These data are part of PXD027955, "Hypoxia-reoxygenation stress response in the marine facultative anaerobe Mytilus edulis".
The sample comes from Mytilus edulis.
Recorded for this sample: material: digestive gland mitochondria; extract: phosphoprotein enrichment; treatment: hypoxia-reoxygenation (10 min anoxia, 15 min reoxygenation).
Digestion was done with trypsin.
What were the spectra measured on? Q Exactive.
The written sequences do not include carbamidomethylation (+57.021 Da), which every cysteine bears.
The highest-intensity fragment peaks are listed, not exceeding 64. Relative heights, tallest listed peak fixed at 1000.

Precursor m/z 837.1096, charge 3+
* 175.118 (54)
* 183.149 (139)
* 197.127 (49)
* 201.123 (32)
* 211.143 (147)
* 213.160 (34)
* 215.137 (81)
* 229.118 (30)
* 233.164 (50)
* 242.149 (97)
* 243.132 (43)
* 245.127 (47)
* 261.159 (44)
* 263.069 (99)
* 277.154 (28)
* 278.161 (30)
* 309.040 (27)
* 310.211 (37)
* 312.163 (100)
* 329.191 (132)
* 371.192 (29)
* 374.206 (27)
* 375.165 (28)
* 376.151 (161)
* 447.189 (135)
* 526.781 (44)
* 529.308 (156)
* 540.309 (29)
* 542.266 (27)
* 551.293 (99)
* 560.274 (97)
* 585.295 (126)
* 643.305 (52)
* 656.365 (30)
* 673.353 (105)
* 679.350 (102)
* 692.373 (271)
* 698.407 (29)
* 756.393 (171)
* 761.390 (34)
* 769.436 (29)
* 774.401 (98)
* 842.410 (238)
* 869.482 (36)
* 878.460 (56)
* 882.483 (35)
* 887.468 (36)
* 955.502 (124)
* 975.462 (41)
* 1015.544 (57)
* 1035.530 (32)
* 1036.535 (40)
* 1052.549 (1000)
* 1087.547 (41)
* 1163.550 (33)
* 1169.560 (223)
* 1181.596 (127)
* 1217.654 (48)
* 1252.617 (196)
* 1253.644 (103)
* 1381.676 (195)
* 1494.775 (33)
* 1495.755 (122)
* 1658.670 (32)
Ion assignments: 175.12 y1, 551.29 y4, 679.35 y5, 842.41 y6, 955.50 y7, 1052.55 y8, 526.78 y8²⁺, 1181.60 y9, 1252.62 y10, 1381.68 y11, 1494.78 y12, 263.07 b2, 376.15 b3, 447.19 b4, 560.27 b5, 673.35 b6, 774.40 b7, 1015.54 b9, 1035.53 y8-NH3, 542.27 b5-H2O, 756.39 b7-H2O, 869.48 b8-H2O, 183.15 int(PL-CO), 197.13 int(LT-H2O), 201.12 int(DL-CO), 211.14 int(PL), 215.14 int(LT), 229.12 int(DL), 242.15 int(LQ), 243.13 int(IE), 277.15 int(LY), 371.19 int(QIE), 374.21 int(PLY), 1036.54 y8-NH3+i
Candidate peptides:
#1 M[Oxidation]DLALLTLQIEAEPLYQTFQR | almost certain
Mods: oxidation on M1; Taxon: Mytilus edulis; Measured neutral mass: 2508.307 Da; Residues the ladder does not order: M1-D2, L8-Q9, T18-Q20